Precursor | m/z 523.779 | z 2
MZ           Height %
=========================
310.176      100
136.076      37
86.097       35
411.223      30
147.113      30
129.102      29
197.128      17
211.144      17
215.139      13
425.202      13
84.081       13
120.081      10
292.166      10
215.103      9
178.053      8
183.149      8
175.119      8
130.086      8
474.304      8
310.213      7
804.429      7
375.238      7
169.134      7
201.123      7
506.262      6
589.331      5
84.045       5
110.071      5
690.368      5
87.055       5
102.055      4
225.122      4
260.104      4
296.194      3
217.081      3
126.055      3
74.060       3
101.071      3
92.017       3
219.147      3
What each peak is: imm L/I 86.097 | a2 215.139 | y1 175.119 | y4 474.304 | y7 804.429 | y3 375.238 | y5 589.331 | imm E-H2O 84.045 | y6 690.368 | imm N 87.055 | a1 102.055 | b2-H2O 225.122 | imm T 74.060
Match: ELNTDVSLR, 99%
Calculated mass: 1045.5404 Da
Intensity explained: 22%
Bonds covered: 6 of 8
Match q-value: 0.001
Measured neutral mass: 1045.543 Da
Residues the ladder does not order: E1-L2, S7-L8

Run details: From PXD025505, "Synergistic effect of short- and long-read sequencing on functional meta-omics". Conditions of this sample: organism: human gut metagenome; material: feces; clinical group: healthy; extract: protein fraction from sequential DNA/RNA/protein extraction, in-gel tryptic digest. The proteins were cleaved with trypsin. The mass spectrometer used for acquisition was Q Exactive HF.